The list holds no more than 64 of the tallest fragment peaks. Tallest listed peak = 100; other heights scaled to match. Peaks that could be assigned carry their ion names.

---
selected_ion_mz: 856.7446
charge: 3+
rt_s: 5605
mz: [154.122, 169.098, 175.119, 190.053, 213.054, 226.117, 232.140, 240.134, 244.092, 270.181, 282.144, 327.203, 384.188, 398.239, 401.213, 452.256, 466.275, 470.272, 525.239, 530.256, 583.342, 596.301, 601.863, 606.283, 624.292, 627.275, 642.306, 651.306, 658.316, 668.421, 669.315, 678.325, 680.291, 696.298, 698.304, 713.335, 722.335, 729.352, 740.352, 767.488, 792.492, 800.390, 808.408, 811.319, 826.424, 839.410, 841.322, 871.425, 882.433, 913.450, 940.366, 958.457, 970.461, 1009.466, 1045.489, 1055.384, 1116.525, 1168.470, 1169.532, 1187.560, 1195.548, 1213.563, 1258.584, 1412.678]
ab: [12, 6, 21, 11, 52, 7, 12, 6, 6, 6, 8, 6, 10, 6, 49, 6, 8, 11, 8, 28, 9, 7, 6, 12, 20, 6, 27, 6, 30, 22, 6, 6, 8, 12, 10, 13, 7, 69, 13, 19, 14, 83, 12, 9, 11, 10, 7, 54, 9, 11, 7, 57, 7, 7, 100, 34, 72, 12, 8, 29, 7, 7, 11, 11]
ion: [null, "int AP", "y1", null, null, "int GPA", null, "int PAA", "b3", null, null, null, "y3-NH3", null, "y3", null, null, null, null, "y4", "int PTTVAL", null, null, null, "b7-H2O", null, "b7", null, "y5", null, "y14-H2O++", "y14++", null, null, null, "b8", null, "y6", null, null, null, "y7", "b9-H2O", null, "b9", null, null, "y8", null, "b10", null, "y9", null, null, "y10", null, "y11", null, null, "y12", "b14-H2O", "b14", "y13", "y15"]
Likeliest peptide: GDAPTTVALSGGEGPAAASSAAAQEPER (0.99)
Modified residues: none; Calculated monoisotopic mass: 2567.2100 Da; Error: +0.8 ppm; Intensity explained: 66%; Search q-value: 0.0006; Residues the ladder does not order: G1-A3, P4-V7, G11-E13, P26-E27

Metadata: Sample origin: Chlamydomonas reinhardtii. The protease here was trypsin. The instrument used was Q Exactive HF.